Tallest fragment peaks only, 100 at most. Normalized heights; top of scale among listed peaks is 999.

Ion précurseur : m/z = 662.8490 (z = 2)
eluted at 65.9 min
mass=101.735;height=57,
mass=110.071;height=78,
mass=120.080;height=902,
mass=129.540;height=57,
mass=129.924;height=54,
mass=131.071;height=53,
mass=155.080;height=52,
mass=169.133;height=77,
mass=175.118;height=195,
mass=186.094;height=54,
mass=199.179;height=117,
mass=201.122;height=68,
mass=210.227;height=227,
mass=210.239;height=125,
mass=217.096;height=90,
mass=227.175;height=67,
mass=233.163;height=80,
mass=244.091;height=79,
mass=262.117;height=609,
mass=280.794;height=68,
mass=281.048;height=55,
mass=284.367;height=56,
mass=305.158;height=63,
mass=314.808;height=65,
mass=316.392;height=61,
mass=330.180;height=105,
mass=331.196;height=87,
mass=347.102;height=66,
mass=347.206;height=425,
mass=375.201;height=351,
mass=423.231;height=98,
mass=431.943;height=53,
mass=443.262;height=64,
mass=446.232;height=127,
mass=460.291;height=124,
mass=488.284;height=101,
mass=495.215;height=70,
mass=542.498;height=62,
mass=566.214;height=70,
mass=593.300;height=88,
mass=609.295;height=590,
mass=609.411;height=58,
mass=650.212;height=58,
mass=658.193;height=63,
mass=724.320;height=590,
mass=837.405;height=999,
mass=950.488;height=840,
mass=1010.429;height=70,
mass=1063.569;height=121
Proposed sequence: GGFILLDGETFR (confident, 99%)
Formula: C61H93N15O18; Precursor mass error: +0.9 ppm; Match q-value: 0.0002; From protein: Methanethiol oxidase (LOC116301526, A0A6P8IIG1); Neutral mass: 1323.683 Da; Residues whose order the peaks leave open: G1-F3, G8-E9, T10-F11
Peak labels:
- y1, 175.118
- y3, 423.231
- y5, 609.295
- y6, 724.320
- y7, 837.405
- y8, 950.488
- y9, 1063.569
- b3, 262.117
- b4, 375.201
- b5, 488.284
- y2-NH3, 305.158
- a4, 347.206
- a5, 460.291
- internal-IL-CO, 199.179
- internal-IL, 227.175
- F immonium, 120.080

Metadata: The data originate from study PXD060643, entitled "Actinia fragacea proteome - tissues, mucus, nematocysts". Species of origin: Actinia fragacea. Sample conditions: extract: SDT buffer protein extract, trypsin digest. Digest: trypsin. Mass spectrometer used: Q Exactive HF.